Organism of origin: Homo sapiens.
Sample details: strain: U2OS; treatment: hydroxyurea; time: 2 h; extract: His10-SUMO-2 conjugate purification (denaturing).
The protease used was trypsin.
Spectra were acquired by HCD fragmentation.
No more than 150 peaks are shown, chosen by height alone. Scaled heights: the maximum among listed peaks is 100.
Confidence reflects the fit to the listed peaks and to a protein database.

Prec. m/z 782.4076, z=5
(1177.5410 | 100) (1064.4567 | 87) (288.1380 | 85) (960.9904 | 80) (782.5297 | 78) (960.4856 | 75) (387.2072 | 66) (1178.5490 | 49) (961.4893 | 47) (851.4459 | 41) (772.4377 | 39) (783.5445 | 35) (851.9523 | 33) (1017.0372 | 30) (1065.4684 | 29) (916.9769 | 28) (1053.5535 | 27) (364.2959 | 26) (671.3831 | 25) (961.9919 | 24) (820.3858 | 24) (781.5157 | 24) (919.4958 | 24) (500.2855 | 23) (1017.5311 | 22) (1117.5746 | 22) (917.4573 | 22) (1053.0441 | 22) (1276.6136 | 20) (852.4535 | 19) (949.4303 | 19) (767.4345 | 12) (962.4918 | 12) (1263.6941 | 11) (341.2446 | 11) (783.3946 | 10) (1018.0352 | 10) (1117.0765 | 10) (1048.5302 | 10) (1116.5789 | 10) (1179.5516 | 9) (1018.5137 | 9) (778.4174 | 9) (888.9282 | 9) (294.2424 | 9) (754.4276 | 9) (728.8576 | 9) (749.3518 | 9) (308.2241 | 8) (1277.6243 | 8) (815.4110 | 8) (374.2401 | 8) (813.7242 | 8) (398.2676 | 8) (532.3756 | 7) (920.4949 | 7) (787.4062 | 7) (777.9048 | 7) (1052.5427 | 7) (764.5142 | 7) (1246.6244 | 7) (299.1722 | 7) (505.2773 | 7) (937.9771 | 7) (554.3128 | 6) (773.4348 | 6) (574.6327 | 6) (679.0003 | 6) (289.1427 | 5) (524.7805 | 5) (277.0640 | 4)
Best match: SRGIGTVTFEQSIEAVQAISMFNGQLLFDRPMHVK via the M+1 peak
Reliability: probable
Modified residues: none; Formula: C173H276N48O51S2; Calculated mass: 3905.9920 Da; Explained intensity: 43%; Backbone bonds with an ion: 12 of 34; Protein match: Heterogeneous nuclear ribonucleoprotein M (HNRNPM, P52272); Residues: 243-277; Species: Homo sapiens
Annotation: [(299.1722, "int(AVQ)"), (524.7805, "b10²⁺"), (554.3128, "b6-H2O"), (671.3831, "b7"), (754.4276, "b8-H2O"), (767.4345, "y6"), (772.4377, "b8"), (773.4348, "b8 isotope"), (777.9048, "y13²⁺"), (851.4459, "y14²⁺"), (851.9523, "y14²⁺ isotope"), (852.4535, "y14²⁺ 2nd isotope"), (916.9769, "y15²⁺"), (919.4958, "b9"), (920.4949, "b9 isotope"), (937.9771, "b18²⁺"), (960.4856, "y16²⁺"), (960.9904, "y16²⁺ isotope"), (961.4893, "y16²⁺ 2nd isotope"), (961.9919, "y16²⁺ 3rd isotope"), (1017.0372, "y17²⁺"), (1017.5311, "y17²⁺ isotope"), (1018.0352, "y17²⁺ 2nd isotope"), (1048.5302, "b10"), (1052.5427, "y18²⁺"), (1053.0441, "y18²⁺ isotope"), (1053.5535, "y18²⁺ 2nd isotope"), (1116.5789, "y19²⁺"), (1117.0765, "y19²⁺ isotope"), (1117.5746, "y19²⁺ 2nd isotope"), (1246.6244, "b12-NH3")]